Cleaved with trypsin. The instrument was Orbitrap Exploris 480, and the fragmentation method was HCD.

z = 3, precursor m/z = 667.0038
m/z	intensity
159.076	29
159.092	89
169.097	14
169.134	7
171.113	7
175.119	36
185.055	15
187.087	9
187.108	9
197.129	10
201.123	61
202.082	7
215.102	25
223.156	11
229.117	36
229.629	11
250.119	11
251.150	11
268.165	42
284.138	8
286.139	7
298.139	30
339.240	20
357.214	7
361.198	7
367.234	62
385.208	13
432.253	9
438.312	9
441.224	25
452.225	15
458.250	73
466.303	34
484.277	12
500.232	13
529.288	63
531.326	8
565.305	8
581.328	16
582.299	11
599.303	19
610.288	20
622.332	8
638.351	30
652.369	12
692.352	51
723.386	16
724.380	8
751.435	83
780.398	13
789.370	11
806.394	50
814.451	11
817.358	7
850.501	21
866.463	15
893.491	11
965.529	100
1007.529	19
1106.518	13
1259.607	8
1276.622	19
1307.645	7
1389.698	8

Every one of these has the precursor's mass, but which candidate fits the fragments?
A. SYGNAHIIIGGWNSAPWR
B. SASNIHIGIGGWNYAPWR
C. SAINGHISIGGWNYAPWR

Best fit: B

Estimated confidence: 0.99
Fragment ions:
- 159.08: b2
- 159.09: imm(W)
- 169.10: int. AP
- 171.11: int. IG
- 175.12: y1
- 202.08: int. SN
- 223.16: int. IH-CO
- 229.63: y3^2
- 251.15: int. IH
- 284.14: int. PW
- 361.20: y2
- 441.22: y3-NH3
- 452.23: int. SNIH
- 458.25: y3
- 529.29: y4
- 582.30: a6
- 610.29: b6
- 692.35: y5
- 723.39: b7
- 780.40: b8
- 789.37: y6-NH3
- 806.39: y6
- 893.49: b9
- 1007.53: b11
- 1106.52: y9
- 1259.61: y11-NH3
- 1276.62: y11
- 1307.65: b13
- 1389.70: y12